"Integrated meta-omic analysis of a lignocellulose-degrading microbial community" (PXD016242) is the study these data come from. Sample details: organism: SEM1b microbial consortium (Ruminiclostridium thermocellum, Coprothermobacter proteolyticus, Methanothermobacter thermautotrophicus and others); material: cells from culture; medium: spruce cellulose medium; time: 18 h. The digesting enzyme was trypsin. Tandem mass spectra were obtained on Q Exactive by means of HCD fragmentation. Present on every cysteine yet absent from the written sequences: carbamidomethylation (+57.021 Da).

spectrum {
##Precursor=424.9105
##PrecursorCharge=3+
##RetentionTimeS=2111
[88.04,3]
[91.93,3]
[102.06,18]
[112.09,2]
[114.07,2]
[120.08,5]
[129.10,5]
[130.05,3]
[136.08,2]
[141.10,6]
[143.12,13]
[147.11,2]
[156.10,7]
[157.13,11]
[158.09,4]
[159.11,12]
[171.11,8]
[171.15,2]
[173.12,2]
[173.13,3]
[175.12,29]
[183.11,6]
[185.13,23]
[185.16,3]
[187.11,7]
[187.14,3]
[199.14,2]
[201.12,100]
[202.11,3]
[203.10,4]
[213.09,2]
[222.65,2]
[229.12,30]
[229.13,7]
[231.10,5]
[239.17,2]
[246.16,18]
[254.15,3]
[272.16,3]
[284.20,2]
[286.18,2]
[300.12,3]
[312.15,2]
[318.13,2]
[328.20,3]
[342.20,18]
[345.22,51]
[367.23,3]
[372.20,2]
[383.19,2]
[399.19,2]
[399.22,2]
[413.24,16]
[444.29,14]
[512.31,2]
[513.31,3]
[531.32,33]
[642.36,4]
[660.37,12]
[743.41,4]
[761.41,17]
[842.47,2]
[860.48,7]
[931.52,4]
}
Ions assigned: {"175.12": "y1 +R", "246.16": "y2 +A", "345.22": "y3 +V", "173.12": "y3(2+)", "444.29": "y4 +V", "222.65": "y4(2+)", "531.32": "y5 +S", "660.37": "y6 +E", "761.41": "y7 +T", "931.52": "y9 +GI", "229.12": "b2 +DI", "342.20": "b3 +I", "399.22": "b4 +G", "512.31": "b5 +I", "158.09": "y1-NH3", "229.13": "y2-NH3", "328.20": "y3-NH3", "513.31": "y5-H2O", "642.36": "y6-H2O", "743.41": "y7-H2O", "372.20": "y7-H2O(2+)", "88.04": "a1", "201.12": "a2", "143.12": "int IG-CO", "159.11": "int SV-CO", "171.11": "int IG", "171.15": "int VV-CO", "187.11": "int SV", "199.14": "int VV", "203.10": "int TE-CO", "213.09": "int TE-H2O", "231.10": "int TE", "254.15": "int GIT-H2O", "272.16": "int GIT", "284.20": "int IIG", "286.18": "int SVV", "300.12": "int TES-H2O", "318.13": "int TES", "102.06": "imm(E)", "112.09": "imm(R-NH3)"}
Top candidate: DIIGITESVVAR 0.99
PTMs: none
Chemical formula: C55H97N15O19
Theoretical neutral mass: 1271.7085 Da
Mass error: +0.9 ppm
Explained intensity: 79%
Species: Thermoclostridium stercorarium
Observed mass: 1271.710 Da
Residues the ladder does not order: D1-I2